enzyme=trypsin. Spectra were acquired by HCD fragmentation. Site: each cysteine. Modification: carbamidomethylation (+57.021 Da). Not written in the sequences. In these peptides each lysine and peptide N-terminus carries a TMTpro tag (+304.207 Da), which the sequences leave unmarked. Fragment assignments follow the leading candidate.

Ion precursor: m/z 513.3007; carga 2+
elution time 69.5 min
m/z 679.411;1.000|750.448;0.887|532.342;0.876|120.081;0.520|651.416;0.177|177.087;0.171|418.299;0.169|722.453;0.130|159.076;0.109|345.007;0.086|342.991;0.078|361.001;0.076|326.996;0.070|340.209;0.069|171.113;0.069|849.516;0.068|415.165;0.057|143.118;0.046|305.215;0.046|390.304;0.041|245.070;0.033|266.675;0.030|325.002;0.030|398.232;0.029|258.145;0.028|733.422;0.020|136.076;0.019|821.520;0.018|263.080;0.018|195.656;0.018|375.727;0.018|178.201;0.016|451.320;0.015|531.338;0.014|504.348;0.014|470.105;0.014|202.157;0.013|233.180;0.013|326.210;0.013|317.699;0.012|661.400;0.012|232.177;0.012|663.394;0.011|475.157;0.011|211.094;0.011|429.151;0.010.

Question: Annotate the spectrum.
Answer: {"120.081": "immonium F", "143.118": "int. AV-CO", "159.076": "y2-H2O+", "171.113": "int. AV", "177.087": "y2+", "258.145": "y3-H2O+", "305.215": "tag ion", "390.304": "a1+", "418.299": "b1+", "504.348": "a2+", "532.342": "b2+", "651.416": "a3+", "661.400": "b3-H2O+", "679.411": "b3+", "722.453": "a4+", "733.422": "b4-NH3+", "750.448": "b4+", "821.520": "a5+", "849.516": "b5+"}

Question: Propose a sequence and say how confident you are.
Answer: LNFAVAS
Confidence in the match: 0.95